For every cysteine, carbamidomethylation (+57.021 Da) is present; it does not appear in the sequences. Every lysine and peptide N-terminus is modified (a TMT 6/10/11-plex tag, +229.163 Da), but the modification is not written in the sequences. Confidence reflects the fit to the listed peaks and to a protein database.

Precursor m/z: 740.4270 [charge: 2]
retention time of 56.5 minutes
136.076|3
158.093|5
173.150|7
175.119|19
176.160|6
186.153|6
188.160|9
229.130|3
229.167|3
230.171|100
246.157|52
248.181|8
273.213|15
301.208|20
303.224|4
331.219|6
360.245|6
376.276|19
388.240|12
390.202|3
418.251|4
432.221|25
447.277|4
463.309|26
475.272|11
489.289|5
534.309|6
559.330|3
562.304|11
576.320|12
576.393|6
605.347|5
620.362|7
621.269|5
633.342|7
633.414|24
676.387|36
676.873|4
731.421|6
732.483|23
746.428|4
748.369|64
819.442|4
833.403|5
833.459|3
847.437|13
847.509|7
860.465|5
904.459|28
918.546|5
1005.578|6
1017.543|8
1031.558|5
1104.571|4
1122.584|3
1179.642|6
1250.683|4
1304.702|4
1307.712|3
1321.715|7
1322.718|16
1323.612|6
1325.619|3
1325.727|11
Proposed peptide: ASSSADVGISK (firm)
Mods: only the fixed ones
Monoisotopic mass: 1478.8346 Da
Intensity explained: 58%
Species: Mus musculus
Observed mass: 1478.839 Da
Stretches of unproven order: none
Marked peaks:
| m/z | ion |
|---|---|
| 230.171 | cleaved tag |
| 273.213 | a1+ |
| 301.208 | b1+ |
| 360.245 | a2+ |
| 376.276 | y1+ |
| 388.240 | b2+ |
| 447.277 | a3+ |
| 463.309 | y2+ |
| 475.272 | b3+ |
| 534.309 | a4+ |
| 562.304 | b4+ |
| 576.393 | y3+ |
| 605.347 | a5+ |
| 633.342 | b5+ |
| 633.414 | y4+ |
| 731.421 | p-H2O++ |
| 732.483 | y5+ |
| 748.369 | b6+ |
| 819.442 | a7+ |
| 847.437 | b7+ |
| 847.509 | y6+ |
| 904.459 | b8+ |
| 918.546 | y7+ |
| 1005.578 | y8+ |
| 1017.543 | b9+ |
| 1104.571 | b10+ |
| 1179.642 | y10+ |

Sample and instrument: Species of origin: Mus musculus. Sample conditions: material: spinal cord, Triton X-100 insoluble fraction; extract: 0.5% Triton X-100 insoluble fraction. Peptides were generated by digestion with trypsin. The measurements were made on Orbitrap Fusion Lumos.